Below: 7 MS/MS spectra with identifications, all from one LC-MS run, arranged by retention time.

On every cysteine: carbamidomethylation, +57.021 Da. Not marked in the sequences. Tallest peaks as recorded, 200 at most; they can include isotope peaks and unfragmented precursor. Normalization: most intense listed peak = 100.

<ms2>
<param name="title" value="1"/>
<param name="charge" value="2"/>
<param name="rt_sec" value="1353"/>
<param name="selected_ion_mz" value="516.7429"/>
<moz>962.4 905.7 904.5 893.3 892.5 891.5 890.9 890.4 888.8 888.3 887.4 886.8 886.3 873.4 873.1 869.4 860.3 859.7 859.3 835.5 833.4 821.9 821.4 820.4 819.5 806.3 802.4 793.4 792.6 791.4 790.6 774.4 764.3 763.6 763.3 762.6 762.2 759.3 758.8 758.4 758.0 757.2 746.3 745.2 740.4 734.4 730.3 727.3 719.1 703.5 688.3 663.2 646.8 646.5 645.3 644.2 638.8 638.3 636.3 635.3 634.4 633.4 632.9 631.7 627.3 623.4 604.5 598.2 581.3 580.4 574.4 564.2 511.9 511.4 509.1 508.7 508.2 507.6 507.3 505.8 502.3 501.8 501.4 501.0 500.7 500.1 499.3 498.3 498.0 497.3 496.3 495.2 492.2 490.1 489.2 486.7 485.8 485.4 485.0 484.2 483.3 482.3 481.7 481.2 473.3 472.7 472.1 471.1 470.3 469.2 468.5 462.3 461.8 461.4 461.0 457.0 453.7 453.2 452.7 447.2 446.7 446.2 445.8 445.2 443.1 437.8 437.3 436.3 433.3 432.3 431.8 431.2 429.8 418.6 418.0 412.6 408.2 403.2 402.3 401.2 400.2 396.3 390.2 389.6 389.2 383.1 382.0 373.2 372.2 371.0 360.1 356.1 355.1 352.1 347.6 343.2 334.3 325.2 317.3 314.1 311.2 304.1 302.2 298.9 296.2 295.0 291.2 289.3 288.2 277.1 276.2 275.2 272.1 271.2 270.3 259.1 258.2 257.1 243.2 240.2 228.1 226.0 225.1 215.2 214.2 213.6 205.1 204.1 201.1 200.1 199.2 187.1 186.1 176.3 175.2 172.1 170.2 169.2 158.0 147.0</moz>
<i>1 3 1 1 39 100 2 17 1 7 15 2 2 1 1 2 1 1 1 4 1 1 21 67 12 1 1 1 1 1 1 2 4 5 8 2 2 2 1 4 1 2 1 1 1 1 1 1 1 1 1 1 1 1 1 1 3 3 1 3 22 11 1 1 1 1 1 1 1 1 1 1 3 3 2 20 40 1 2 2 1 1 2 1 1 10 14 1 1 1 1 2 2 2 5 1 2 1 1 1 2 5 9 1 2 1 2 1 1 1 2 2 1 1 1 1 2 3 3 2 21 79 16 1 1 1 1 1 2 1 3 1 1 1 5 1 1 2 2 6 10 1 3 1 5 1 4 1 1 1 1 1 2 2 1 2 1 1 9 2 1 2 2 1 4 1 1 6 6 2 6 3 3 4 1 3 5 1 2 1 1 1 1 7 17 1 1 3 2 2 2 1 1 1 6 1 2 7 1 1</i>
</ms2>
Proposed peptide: AAAGEDELEK (very strong)
Molecular formula: C42H69N11O19; Precursor mass error: -5.7 ppm; From protein: Uncharacterized protein (AB1Y20_018840, A0AB34JQK4); Position in protein: 16-25; Protein's organism: Prymnesium parvum; Neutral mass: 1031.471 Da
Assignments: 508.2 [precursor-H2O++], 214.2 [b3+], 890.4 [y8+], 445.8 [y8++], 819.5 [y7+], 633.4 [y5+], 400.2 [b5+], 481.7 [y9++], 317.3 [y5++], 276.2 [y2+], 389.2 [y3+], 258.2 [y2-H2O+], 271.2 [b4+], 243.2 [a4+], 886.3 [b9+]

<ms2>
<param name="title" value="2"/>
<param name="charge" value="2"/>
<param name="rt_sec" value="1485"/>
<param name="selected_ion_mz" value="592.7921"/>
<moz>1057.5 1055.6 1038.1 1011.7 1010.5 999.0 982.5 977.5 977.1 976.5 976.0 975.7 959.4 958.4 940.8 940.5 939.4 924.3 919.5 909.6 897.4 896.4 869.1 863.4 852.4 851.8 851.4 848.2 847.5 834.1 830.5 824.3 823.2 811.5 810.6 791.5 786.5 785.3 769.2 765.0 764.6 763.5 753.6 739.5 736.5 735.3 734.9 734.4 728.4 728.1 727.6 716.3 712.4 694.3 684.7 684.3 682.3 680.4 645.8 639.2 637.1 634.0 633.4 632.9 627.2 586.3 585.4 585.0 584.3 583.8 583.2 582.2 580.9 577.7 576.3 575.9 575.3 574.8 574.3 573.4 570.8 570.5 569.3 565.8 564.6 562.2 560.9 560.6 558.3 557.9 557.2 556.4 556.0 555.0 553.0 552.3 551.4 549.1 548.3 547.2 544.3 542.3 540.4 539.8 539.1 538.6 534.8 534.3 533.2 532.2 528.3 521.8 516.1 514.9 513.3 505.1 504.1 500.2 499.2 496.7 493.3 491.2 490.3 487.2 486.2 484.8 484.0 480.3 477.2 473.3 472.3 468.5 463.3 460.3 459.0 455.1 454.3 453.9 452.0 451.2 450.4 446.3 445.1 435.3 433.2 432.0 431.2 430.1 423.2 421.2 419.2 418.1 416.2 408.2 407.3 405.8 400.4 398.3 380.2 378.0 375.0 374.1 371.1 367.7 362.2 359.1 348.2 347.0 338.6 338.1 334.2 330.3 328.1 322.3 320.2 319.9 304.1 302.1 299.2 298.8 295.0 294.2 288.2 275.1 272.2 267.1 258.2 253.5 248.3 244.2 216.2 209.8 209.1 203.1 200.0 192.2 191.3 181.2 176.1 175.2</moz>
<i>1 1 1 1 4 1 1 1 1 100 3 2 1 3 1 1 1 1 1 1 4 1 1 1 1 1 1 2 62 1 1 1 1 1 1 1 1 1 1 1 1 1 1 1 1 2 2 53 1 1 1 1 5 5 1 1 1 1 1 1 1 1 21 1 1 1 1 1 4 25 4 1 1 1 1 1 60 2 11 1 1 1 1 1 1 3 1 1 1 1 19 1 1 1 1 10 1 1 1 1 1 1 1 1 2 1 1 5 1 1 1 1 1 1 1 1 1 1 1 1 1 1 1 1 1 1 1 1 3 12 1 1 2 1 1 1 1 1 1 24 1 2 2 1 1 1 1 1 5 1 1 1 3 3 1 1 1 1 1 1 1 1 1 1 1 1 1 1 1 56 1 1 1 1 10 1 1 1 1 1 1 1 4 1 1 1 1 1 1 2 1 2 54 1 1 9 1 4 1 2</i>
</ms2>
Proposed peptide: AHEITCGQLR (very strong)
Molecular formula: C48H81N17O16S; Precursor mass error: -6.0 ppm; From protein: Amine oxidase (AB1Y20_022951, A0AB34JET0); Position in protein: 22-31; Protein's organism: Prymnesium parvum; Neutral mass: 1183.570 Da
Assignments: 976.5 [y8+], 847.5 [y7+], 338.1 [b3+], 209.1 [b2+], 734.4 [y6+], 583.8 [precursor-H2O++], 451.2 [b4+], 633.4 [y5+], 557.2 [y9++], 473.3 [y4+], 552.3 [b5+], 320.2 [b3-H2O+], 192.2 [b2-NH3+], 712.4 [b6+], 423.2 [a4+], 534.3 [b5-H2O+], 694.3 [b6-H2O+], 897.4 [b8+], 288.2 [y2+], 1010.5 [b9+], 181.2 [a2+], 958.4 [y8-H2O+], 416.2 [y3+], 959.4 [y8-H2O+ iso1], 1011.7 [b9+ iso1]

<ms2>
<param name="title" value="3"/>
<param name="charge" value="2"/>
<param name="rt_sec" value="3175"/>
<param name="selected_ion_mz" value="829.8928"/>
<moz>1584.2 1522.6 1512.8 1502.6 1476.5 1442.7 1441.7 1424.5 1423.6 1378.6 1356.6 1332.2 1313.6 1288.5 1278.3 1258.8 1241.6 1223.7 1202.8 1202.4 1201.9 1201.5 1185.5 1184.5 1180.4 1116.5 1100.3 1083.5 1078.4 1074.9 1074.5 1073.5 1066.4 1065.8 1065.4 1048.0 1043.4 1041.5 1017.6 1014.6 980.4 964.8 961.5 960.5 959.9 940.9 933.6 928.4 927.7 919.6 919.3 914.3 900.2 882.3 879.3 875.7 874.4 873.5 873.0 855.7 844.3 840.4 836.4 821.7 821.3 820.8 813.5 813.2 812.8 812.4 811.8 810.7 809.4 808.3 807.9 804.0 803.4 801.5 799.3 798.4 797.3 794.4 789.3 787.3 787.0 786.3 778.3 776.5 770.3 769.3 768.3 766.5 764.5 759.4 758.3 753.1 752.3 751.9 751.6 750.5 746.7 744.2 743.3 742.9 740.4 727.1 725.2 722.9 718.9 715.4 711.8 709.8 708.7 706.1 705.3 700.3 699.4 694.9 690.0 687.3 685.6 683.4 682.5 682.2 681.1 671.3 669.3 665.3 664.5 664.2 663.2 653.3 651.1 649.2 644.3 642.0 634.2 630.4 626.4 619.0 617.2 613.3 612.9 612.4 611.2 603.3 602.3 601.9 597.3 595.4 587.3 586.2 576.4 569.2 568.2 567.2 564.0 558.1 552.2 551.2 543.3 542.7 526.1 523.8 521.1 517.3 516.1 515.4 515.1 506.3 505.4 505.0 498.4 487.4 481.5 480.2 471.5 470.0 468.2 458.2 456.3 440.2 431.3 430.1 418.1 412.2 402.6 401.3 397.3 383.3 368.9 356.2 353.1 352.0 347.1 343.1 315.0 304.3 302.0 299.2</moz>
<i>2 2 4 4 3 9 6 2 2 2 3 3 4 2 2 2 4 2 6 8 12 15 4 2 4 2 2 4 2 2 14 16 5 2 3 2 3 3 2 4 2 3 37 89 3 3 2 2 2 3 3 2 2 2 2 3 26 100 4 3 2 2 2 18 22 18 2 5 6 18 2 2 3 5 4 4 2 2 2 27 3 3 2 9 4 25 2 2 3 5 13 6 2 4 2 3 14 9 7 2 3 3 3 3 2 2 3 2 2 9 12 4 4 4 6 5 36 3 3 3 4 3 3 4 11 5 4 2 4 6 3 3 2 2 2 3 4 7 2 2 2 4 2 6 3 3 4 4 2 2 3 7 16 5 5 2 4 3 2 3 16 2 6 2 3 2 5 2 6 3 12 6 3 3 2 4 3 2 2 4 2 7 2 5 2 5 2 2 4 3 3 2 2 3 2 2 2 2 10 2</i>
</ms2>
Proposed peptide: GVN(deam)GEQLSPAEASAEAK (very strong)
Molecular formula: C68H111N19O29; Precursor mass error: -5.1 ppm; From protein: Uncharacterized protein (AB1Y20_005533, A0AB34J6U4); Position in protein: 53-69; Protein's organism: Prymnesium parvum; Neutral mass: 1657.771 Da
Assignments: 873.5 [y9+], 960.5 [y10+], 961.5 [y10+ iso1], 699.4 [b7+], 874.4 [y9+ iso1], 786.3 [b8+], 820.8 [precursor-H2O++], 576.4 [y6+], 1073.5 [y11+], 1201.5 [y12+], 752.3 [y15++], 768.3 [b8-H2O+], 505.4 [y5+], 681.1 [b7-H2O+], 586.2 [b6+], 440.2 [b5-H2O+], 1441.7 [b15+], 705.3 [y7+], 700.3 [b7+ iso1], 568.2 [b6-H2O+], 1512.8 [b16+], 458.2 [b5+], 1083.5 [b11+], 1241.6 [b13+], 506.3 [y5+ iso1], 587.3 [b6+ iso1]

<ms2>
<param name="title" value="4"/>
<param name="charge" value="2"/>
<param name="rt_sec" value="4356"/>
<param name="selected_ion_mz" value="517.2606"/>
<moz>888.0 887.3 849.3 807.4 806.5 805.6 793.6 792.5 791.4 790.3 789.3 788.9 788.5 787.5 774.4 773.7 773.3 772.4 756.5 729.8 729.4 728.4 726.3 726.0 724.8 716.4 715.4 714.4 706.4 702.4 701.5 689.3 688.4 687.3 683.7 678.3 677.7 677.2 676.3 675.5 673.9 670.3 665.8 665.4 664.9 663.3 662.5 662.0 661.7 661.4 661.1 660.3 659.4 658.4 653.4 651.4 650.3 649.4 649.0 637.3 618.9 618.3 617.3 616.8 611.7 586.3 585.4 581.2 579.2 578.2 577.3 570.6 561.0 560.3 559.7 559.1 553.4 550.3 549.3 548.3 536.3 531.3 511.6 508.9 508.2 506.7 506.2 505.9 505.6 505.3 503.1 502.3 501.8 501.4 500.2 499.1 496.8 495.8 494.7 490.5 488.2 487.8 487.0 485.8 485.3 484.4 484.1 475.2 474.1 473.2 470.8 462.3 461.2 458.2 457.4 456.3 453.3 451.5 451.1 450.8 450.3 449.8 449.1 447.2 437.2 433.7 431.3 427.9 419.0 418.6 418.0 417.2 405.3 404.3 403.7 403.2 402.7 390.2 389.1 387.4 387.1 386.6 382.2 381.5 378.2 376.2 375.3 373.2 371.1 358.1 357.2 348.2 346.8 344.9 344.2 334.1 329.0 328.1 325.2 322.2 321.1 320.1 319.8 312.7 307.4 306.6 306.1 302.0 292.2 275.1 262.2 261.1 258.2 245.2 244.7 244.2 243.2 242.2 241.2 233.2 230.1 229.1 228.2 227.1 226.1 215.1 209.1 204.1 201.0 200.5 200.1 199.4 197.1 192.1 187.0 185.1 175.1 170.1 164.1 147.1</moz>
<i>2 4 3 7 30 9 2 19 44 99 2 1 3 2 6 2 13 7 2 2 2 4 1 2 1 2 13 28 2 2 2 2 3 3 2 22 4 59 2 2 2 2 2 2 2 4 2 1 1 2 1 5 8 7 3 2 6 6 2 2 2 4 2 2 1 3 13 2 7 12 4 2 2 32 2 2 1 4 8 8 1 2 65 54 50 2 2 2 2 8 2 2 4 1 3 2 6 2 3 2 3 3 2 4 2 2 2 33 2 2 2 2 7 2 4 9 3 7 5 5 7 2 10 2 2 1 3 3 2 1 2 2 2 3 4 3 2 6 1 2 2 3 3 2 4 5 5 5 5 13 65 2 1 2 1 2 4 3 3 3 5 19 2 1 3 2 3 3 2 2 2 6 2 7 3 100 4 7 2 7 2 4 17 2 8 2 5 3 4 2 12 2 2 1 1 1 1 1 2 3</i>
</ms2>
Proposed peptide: (fo)-YQEEVLPK (strong)
Molecular formula: C47H72N10O16; Precursor mass error: -5.9 ppm; From protein: Transketolase (AB1Y20_001619, A0AB34K965); Position in protein: 634-641; Protein's organism: Prymnesium parvum; Neutral mass: 1032.507 Da
Assignments: 244.2 [y2+], 790.3 [b6+], 357.2 [y3+], 677.2 [b5+], 508.2 [precursor-H2O++], 791.4 [b6+ iso1], 560.3 [b4-H2O+], 714.4 [y6+], 320.1 [b2+], 358.1 [y3+ iso1], 715.4 [y6+ iso1], 773.3 [b6-NH3+], 585.4 [y5+], 578.2 [b4+], 449.1 [b3+], 456.3 [y4+], 226.1 [y2-H2O+], 887.3 [b7+], 586.3 [y5+ iso1], 147.1 [y1+], 164.1 [a1+]

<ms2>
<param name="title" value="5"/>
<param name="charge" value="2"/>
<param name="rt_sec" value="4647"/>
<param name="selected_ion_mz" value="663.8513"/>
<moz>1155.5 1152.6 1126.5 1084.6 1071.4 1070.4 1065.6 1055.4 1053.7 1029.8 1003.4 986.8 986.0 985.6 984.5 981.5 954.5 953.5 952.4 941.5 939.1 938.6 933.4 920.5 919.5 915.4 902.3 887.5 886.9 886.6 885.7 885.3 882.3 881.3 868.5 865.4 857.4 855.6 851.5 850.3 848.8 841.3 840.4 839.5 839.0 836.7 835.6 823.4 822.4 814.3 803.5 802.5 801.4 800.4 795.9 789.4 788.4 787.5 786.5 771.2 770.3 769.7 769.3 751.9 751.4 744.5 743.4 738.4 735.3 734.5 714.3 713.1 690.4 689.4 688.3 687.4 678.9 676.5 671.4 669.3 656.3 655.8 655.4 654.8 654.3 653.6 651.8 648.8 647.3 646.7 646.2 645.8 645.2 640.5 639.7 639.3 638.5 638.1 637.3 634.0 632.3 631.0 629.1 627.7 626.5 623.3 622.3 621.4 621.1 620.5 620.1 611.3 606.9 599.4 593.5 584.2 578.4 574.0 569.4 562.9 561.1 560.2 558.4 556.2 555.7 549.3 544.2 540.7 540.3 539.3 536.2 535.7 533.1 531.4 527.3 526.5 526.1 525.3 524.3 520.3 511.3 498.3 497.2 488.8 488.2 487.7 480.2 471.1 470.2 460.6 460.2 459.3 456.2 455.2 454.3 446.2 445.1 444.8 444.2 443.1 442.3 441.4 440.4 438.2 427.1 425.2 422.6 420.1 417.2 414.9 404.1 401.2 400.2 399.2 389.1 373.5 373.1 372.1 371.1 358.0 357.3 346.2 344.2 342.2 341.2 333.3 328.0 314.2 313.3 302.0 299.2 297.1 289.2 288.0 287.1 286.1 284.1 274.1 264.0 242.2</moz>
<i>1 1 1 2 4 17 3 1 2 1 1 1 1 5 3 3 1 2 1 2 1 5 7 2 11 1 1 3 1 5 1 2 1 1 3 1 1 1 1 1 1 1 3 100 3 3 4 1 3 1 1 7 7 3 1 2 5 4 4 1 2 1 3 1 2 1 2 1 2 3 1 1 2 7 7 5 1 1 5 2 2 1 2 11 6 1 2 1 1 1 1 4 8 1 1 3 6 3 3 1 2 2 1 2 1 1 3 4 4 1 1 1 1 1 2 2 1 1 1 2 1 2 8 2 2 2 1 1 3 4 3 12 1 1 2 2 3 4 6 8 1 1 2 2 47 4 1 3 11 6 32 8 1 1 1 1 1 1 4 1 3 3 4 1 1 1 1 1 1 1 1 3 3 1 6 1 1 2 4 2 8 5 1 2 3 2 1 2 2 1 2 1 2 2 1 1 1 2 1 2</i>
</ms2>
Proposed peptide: SDADVPAIVIGGGR (very strong)
Molecular formula: C56H95N17O20; Precursor mass error: -4.4 ppm; From protein: Uncharacterized protein (AB1Y20_018856, A0AB34JQX4); Position in protein: 36-49; Protein's organism: Prymnesium parvum; Neutral mass: 1325.688 Da
Assignments: 839.5 [y9+], 488.2 [b5+], 460.2 [a5+], 470.2 [b5-H2O+], 654.8 [precursor-H2O++], 459.3 [y5+], 558.4 [y6+], 389.1 [b4+], 671.4 [y7+], 938.6 [y10+], 346.2 [y4+], 371.1 [b4-H2O+], 442.3 [y5-NH3+], 868.5 [b9+], 981.5 [b10+], 769.3 [b8+], 840.4 [y9+ iso1], 471.1 [b5-H2O+ iso1], 656.3 [b7+], 274.1 [b3+], 372.1 [b4-H2O+ iso1], 443.1 [y5-NH3+ iso1]

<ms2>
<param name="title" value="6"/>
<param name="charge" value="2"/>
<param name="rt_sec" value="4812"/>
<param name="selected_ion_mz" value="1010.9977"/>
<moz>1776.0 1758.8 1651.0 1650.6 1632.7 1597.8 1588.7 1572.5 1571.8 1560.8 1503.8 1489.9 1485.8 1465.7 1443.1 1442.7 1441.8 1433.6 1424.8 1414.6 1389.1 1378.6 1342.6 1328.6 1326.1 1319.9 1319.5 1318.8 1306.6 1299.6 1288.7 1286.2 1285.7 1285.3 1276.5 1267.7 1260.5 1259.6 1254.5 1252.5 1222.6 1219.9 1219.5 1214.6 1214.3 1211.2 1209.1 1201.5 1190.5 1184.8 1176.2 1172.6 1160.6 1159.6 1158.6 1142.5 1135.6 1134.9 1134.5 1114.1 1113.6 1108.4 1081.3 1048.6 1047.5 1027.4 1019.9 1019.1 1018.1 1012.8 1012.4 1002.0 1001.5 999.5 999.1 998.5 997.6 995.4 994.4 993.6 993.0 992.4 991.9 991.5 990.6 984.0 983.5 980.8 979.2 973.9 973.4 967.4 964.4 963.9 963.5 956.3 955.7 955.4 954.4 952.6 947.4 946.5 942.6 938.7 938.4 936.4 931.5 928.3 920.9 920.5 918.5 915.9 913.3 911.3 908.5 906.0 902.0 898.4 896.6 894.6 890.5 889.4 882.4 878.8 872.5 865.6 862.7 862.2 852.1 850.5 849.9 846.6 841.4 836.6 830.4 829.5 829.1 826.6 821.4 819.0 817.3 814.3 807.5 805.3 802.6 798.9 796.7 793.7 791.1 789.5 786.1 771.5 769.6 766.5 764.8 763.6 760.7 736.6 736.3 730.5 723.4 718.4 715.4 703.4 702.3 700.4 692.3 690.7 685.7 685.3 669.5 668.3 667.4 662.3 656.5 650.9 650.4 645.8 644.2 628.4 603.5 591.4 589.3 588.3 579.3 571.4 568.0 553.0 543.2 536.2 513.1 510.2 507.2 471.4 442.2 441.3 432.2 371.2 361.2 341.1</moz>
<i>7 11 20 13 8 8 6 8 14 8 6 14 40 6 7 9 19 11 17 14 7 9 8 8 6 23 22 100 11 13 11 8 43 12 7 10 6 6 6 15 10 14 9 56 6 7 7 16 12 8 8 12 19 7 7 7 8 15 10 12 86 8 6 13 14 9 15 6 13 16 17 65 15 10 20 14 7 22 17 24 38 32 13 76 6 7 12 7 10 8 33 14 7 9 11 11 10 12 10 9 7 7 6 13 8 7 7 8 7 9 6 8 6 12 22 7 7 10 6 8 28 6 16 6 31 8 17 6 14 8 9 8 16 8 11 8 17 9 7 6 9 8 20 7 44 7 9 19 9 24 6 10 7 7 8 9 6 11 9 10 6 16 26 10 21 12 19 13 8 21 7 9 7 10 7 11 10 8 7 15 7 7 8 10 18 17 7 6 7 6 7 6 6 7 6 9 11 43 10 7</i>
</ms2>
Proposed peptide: LTDSNGNPSSGQVAIFAVDK with an M+1 precursor (very strong)
Molecular formula: C86H138N24O32; From protein: EGF-like domain-containing protein (AB1Y20_018781, A0AB34JST6); Position in protein: 1205-1224; Protein's organism: Prymnesium parvum; Neutral mass: 2019.981 Da (M+1 peak)
Assignments: 1318.8 [y13+], 802.6 [y16++], 973.4 [b10+], 702.3 [b7+], 685.3 [b7-NH3+], 692.3 [y6+], 1441.8 [b15+], 579.3 [y5+], 862.7 [y8+], 571.4 [b6-NH3+], 1001.5 [precursor-H2O++], 1047.5 [y10+], 1489.9 [y15+], 955.4 [b10-H2O+], 432.2 [y4+], 1758.8 [b18+], 361.2 [y3+], 703.4 [b7+ iso1], 1134.5 [y11+], 588.3 [b6+], 763.6 [y7+], 1442.7 [b15+ iso1], 1328.6 [b14+], 1158.6 [b12+], 513.1 [b5-H2O+], 990.6 [y9+], 1588.7 [b16+]

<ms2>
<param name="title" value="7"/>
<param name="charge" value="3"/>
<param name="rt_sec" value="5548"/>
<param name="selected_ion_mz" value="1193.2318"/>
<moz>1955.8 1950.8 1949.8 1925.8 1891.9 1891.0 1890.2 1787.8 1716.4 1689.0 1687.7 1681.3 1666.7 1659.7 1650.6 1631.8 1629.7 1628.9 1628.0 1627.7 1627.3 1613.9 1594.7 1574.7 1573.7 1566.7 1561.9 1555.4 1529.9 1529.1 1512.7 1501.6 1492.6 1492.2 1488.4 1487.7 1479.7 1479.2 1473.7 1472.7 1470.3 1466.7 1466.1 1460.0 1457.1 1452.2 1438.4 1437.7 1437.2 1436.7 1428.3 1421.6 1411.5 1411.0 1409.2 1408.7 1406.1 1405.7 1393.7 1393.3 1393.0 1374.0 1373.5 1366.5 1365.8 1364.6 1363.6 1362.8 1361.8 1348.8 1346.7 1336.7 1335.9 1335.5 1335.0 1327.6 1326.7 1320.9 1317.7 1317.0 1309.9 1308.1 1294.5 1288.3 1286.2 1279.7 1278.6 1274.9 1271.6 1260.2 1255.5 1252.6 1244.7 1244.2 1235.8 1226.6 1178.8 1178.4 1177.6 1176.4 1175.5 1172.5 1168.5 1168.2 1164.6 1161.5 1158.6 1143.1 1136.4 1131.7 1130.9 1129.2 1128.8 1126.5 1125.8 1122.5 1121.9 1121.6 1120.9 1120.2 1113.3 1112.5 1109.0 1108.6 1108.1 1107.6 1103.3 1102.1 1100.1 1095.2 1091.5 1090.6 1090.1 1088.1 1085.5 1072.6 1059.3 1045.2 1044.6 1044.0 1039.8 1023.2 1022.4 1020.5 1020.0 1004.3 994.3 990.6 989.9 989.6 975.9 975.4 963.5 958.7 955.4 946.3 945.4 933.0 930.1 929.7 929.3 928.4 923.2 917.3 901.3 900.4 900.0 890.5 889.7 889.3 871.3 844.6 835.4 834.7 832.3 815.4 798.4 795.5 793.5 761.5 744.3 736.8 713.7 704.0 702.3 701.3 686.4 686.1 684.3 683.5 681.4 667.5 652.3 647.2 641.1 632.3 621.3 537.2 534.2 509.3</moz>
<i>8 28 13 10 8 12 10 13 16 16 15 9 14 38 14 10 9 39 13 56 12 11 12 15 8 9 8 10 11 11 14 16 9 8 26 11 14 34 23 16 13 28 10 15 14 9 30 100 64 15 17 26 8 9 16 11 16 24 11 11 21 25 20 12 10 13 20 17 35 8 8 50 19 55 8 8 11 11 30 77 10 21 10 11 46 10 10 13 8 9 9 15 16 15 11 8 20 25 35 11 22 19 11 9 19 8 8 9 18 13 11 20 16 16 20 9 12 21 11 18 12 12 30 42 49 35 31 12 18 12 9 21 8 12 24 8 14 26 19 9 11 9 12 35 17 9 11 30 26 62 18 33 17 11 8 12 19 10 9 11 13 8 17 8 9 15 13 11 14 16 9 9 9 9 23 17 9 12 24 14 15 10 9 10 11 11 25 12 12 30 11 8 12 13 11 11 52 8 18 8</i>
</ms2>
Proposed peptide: MAIEMANAIGGEKPVDYVN(deam)THGTSTPVGDTMELK (strong)
Molecular formula: C152H245N39O54S3; Precursor mass error: -1.4 ppm; From protein: Nodulation protein E (AB1Y20_014637, A0AB34IBD7); Position in protein: 335-368; Protein's organism: Prymnesium parvum; Neutral mass: 3576.674 Da
Assignments: 1317.0 [y25++], 989.6 [y9+], 1627.7 [b16+], 1335.5 [y13+], 621.3 [y5+], 1286.2 [b25-H2O++], 1659.7 [b32++], 1020.5 [b30+++], 1177.6 [y11+], 1479.2 [b29++], 1950.8 [y18+], 1178.4 [y11+ iso1], 793.5 [y7+], 832.3 [b8+], 1090.6 [y10+], 945.4 [b9+ or b18++], 1409.2 [y27++], 1244.7 [b24++], 1716.4 [b33++], 1472.7 [y14+], 1512.7 [b15+], 1787.8 [y17+], 647.2 [b6+], 1131.7 [y21++], 1393.3 [b27++], 1529.9 [b30++], 1278.6 [y12+], 1631.8 [y31++], 1091.5 [y10+ iso1], 1260.2 [y23++], 1573.7 [y15+]

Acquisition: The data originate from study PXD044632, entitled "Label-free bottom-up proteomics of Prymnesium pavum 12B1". Sample from Prymnesium parvum. Recorded for this sample: strain: 12B1; material: lyophilized cell pellet; extract: tryptic peptides (urea/SDS lysate). Proteins were proteolysed with trypsin. Recorded with CID fragmentation (instrument: Orbitrap Fusion). Expect fragment mass errors of up to 0.5 m/z.